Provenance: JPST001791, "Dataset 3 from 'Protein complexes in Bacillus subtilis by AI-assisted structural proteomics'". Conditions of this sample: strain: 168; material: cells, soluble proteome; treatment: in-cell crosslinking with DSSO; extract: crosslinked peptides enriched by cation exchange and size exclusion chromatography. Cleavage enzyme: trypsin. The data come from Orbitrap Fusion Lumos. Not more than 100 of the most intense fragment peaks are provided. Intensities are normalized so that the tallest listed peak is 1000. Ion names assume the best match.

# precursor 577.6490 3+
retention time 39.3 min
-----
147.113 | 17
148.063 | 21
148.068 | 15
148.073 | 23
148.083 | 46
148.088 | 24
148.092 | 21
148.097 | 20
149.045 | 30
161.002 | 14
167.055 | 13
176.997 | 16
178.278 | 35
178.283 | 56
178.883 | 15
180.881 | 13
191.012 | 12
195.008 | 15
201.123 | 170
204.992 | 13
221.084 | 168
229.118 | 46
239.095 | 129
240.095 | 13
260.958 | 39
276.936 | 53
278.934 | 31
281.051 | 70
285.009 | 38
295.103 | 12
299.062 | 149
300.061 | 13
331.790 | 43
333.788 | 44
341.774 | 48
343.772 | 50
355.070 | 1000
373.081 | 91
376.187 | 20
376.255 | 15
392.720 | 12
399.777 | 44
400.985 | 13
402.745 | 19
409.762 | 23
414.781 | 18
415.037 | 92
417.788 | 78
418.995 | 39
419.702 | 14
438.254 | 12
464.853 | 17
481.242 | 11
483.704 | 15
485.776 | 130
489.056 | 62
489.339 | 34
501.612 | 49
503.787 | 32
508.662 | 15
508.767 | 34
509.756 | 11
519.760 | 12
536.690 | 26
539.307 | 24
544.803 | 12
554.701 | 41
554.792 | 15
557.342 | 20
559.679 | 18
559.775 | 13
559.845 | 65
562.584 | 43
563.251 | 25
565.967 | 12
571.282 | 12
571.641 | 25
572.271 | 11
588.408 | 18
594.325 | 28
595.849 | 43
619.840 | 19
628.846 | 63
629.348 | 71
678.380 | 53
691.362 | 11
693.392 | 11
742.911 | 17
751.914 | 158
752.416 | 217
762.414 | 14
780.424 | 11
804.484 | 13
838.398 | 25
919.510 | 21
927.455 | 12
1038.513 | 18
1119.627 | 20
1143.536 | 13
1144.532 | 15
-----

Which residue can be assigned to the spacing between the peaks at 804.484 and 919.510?
The match is aspartate (D): gap 115.026, residue mass 115.027.

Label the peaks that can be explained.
{"147.113": "y(1) +K", "376.255": "y(3) +TK", "489.339": "y(4) +I", "588.408": "y(5) +V", "804.484": "y(7) +SE", "402.745": "y(7)++", "919.510": "y(8) +D", "1119.627": "y(10) +SI", "628.846": "y(11)++ +H", "678.380": "y(12)++ +V", "751.914": "y(13)++ +F", "501.612": "y(13)+++", "539.307": "y(14)+++ +L", "229.118": "b(2) +DL", "376.187": "b(3) +F", "927.455": "b(8)", "1143.536": "b(10) +SE", "572.271": "b(10)++", "619.840": "y(11)-H2O++", "742.911": "y(13)-H2O++", "201.123": "a(2)", "571.641": "precursor-H2O+++", "629.348": "y(11)++ 13C", "752.416": "y(13)++ 13C", "1144.532": "b(10) 13C"}

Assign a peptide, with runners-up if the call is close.
DLFVHSIDSEVITKK (prob. 0.99)